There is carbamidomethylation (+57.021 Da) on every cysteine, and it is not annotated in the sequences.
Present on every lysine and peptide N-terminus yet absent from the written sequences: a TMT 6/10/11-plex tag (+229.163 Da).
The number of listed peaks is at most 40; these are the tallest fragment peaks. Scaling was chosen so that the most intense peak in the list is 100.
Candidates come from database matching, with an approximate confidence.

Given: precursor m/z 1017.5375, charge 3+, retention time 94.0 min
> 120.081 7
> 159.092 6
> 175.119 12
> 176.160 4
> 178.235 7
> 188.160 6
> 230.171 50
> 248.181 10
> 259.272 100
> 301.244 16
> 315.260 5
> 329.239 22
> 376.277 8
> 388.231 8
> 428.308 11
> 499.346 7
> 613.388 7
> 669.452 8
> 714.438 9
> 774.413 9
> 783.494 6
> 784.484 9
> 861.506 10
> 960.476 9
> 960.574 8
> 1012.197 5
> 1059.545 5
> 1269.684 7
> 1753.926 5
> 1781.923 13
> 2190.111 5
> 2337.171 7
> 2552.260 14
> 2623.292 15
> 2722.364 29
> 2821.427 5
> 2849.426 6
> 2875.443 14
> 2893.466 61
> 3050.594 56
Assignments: no ion series assigned
Candidates, best first: not identified

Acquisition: The origin of the sample is Bacillus subtilis PY79. Experimental condition: strain: PY79; material: mature spores; extract: high pH reversed-phase peptide fraction; fraction: 6. Enzyme used for proteolysis: trypsin. MS instrument: Orbitrap Fusion.